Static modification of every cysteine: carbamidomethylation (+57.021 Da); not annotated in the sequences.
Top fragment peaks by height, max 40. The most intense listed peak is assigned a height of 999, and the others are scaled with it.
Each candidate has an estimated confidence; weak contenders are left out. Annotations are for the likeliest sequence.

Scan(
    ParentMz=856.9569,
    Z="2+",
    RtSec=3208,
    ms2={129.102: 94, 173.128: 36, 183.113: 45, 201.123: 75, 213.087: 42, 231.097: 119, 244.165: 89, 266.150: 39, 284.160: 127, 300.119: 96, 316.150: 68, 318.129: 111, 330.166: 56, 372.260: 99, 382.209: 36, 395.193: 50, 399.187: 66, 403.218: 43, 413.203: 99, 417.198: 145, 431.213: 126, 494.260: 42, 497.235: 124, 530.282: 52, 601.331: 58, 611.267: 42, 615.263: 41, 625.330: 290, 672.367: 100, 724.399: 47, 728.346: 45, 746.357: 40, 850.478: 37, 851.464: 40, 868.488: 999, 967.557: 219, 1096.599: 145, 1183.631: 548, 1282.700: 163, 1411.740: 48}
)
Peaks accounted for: 244.165 y2 +PK, 372.260 y3 +K, 601.331 y5 +ND, 672.367 y6 +A, 868.488 y8 +PV, 967.557 y9 +V, 1096.599 y10 +E, 1183.631 y11 +S, 1282.700 y12 +V, 1411.740 y13 +E, 201.123 b2 +IS, 431.213 b4 +TE, 530.282 b5 +V, 746.357 b7 +SE, 129.102 y1-H2O, 850.478 y8-H2O, 851.464 y8-NH3, 183.113 b2-H2O, 284.160 b3-H2O, 413.203 b4-H2O, 728.346 b7-H2O, 173.128 a2, 403.218 a4, 213.087 int TE-H2O, 231.097 int TE, 300.119 int STE-H2O, 316.150 int EVS, 318.129 int STE, 330.166 int TEV, 382.209 int PVAN, 417.198 int STEV, 497.235 int PVAND, 625.330 int PVANDK
Sequence: ISTEVSEVPVANDKPK
Estimated confidence: confident
Alternative assignments: n/a
Modifications: none
Chemical formula: C74H125N19O27
Monoisotopic mass: 1711.8992 Da
Bonds covered: 11 of 15
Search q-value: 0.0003
Protein: Transporter (SLC6A1, A0AAF6DMF8)
Species: Bos taurus
Specificity: one end was not made by the enzyme
Stretches of unproven order: I1-S2, P9-V10, N12-D13, P15-K16

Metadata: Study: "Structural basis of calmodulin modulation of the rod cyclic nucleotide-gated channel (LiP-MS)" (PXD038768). The material is from Bos taurus. Limited proteolysis coupled to mass spectrometry (LiP-MS) was used to map structural changes in the rod cyclic nucleotide-gated channel when it binds calmodulin, directly in native bovine rod outer segment membranes. Membrane suspensions were incubated with increasing amounts of calmodulin (0-3 ug) and briefly digested with proteinase K (LiP), or mock-treated with water as trypsin-only controls, in quadruplicates. Conditions of this sample: material: rod outer segment membranes. The peptides come from proteins digested with trypsin. For these measurements the instrument was Orbitrap Exploris 480 and fragmentation was done by HCD.